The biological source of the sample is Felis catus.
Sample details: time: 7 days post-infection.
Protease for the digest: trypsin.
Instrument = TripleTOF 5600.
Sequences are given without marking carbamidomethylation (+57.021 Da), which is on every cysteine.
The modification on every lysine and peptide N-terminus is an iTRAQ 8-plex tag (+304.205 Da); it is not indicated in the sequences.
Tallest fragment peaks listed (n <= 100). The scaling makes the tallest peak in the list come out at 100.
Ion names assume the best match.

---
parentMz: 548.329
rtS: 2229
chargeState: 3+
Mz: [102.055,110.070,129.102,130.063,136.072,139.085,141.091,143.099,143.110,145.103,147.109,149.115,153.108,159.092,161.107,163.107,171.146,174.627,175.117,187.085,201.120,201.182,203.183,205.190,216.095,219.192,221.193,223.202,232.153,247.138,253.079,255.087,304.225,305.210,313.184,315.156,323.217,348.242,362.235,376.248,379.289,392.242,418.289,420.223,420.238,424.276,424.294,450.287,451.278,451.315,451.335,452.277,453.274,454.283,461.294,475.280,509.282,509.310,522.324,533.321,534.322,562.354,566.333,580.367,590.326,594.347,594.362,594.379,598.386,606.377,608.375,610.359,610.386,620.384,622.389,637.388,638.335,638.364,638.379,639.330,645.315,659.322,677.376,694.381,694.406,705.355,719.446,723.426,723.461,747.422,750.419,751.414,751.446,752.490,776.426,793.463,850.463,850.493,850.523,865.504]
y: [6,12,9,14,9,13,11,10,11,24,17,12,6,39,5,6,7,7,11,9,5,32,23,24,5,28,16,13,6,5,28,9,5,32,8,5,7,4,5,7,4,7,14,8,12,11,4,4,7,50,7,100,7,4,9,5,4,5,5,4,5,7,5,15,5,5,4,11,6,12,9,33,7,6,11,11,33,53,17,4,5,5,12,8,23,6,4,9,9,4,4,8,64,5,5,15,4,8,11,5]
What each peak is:
m/z 451.315: y1 +K
m/z 580.367: y2 +E
m/z 694.406: y3 +N
m/z 793.463: y4 +V
m/z 452.277: b1 +F
m/z 638.364: b2 +W
m/z 751.446: b3 +L
m/z 850.523: b4 +V
m/z 562.354: y2-H2O
m/z 677.376: y3-NH3
m/z 424.294: a1
m/z 610.359: a2
m/z 723.461: a3
m/z 102.055: Imm-E
m/z 159.092: Imm-W
Proposed sequence: FWLVVNEK, probability 99%
Mods: only the fixed ones
Monoisotopic mass: 1641.9704 Da
Explained intensity: 35%
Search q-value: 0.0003
Protein match: MOSC domain-containing protein (MTARC2, A0ABI7W3A5)
Protein positions: 97-104
Protein's organism: Felis catus